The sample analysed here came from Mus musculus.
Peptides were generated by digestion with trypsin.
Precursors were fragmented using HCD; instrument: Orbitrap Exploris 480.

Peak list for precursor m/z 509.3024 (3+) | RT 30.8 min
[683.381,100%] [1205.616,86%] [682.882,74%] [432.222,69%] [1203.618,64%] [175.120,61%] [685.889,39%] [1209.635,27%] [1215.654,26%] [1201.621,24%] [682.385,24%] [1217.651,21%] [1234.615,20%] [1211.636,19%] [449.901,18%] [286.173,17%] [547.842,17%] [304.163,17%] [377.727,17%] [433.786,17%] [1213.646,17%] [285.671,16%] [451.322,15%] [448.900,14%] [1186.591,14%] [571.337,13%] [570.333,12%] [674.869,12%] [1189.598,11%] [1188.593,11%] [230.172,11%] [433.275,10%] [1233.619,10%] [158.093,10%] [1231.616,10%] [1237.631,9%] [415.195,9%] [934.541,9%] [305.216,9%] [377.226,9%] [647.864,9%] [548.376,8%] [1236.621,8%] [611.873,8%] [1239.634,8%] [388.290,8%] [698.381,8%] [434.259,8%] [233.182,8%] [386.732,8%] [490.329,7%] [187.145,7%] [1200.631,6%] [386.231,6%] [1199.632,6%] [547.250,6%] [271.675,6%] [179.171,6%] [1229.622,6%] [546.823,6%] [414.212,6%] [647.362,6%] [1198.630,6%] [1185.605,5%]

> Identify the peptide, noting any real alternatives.
[+304.2071]-EK[+304.2071]IDQER, very strong, 99%

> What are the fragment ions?
y3 = 432.222; y1 = 175.120; b4^2 = 547.842; y2 = 304.163; b2^2 = 433.786; y1-17 = 158.093; y3-17 = 415.195; cleaved tag = 305.216; b5^2 = 611.873; b1 = 434.259; b3^2 = 490.329; y4 = 547.250; y6^2 = 546.823; y3-18 = 414.212

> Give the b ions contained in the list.
b1, b2, b3, b4 and b5.